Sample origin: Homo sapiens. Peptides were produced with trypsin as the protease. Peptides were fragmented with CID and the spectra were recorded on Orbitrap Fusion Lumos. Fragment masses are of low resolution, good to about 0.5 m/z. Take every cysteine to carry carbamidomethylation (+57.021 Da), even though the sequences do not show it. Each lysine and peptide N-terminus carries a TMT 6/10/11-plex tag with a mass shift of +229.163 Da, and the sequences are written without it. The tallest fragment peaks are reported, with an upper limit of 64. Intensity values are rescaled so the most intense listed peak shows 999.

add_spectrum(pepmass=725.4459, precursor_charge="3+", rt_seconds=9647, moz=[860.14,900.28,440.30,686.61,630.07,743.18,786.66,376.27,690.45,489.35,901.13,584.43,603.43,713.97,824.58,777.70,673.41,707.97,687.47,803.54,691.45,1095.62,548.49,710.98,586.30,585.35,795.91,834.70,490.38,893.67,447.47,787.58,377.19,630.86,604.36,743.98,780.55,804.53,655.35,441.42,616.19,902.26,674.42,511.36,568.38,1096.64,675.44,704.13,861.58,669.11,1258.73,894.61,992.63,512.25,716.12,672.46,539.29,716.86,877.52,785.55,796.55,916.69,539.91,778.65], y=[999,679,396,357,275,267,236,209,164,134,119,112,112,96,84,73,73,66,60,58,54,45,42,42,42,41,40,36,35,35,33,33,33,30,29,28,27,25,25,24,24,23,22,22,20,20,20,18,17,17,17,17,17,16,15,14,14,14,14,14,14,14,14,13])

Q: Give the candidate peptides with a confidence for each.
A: QLIPVISDYLLSNLK (confidence 0.99)

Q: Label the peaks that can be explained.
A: 376.27 (y1); 377.19 (y1 iso1); 489.35 (y2); 490.38 (y2 iso1); 548.49 (b8(2+)); 584.43 (b3); 585.35 (b3 iso1); 586.30 (y3-17); 603.43 (y3); 604.36 (y3 iso1); 630.07 (b9(2+)); 673.41 (y4-17); 674.42 (y4-17 iso1); 686.61 (b10(2+)); 690.45 (y4); 691.45 (y4 iso1); 743.18 (b11(2+)); 780.55 (b5); 786.66 (b12(2+)); 795.91 (y12(2+)); 803.54 (y5); 804.53 (y5 iso1); 893.67 (b6); 894.61 (b6 iso1); 900.28 (b14(2+)); 1095.62 (b8); 1096.64 (b8 iso1); 1258.73 (b9)

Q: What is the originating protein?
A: Huntingtin (HTT, P42858), residues 2801 to 2815.

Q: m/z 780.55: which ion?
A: Ion b5 is the peak at m/z 780.55: the first 5 residues (QLIPV), charge 1+.

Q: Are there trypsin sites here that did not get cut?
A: No missed cleavages.